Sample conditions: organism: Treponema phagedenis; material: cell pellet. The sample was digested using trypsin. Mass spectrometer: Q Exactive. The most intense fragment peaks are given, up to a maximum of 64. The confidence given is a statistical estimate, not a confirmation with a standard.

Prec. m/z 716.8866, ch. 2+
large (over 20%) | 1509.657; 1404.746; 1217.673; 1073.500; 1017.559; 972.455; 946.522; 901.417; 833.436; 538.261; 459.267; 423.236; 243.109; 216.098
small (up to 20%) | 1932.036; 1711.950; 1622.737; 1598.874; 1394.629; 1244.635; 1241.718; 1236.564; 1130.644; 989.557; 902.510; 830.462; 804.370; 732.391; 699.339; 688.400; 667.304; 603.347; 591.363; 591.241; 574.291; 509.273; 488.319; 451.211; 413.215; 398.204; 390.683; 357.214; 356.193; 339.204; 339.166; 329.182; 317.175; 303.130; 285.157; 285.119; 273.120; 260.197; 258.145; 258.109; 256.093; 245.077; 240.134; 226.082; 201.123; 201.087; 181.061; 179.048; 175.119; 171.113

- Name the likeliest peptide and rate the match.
  TNSIAITEDVTIR
Certainty: very strong

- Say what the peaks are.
  1017.559 -> y9, 833.436 -> y7, 946.522 -> y8, 1217.673 -> y11, 216.098 -> b2, 285.119 -> b3-H2O, 1130.644 -> y10, 303.130 -> b3, 175.119 -> y1, 488.319 -> y4, 732.391 -> y6, 603.347 -> y5, 398.204 -> b4-H2O